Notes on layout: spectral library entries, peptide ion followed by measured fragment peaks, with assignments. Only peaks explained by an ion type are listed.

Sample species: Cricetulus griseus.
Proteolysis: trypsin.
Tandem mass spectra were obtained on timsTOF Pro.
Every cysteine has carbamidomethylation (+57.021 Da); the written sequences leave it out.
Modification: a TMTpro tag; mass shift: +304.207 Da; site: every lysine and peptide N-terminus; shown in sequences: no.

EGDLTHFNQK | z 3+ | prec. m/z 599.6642
    110.071  100 <Imm-H>
    305.216  3 <intact tag>
    434.259  4 <b1>
    451.320  6 <y1>
    491.276  3 <b2>
    579.377  4 <y2>
    601.292  2 <b8-NH3²⁺>
    606.303  39 <b3>
    676.395  3 <y3-NH3>
    691.389  5 <a4>
    693.419  11 <y3>
    719.387  21 <b4>
    792.442  7 <a5>
    802.422  15 <b5-H2O>
    820.437  31 <b5>
    840.485  7 <y4>
    1329.644  2 <b9-NH3>
Chance of being right: 99%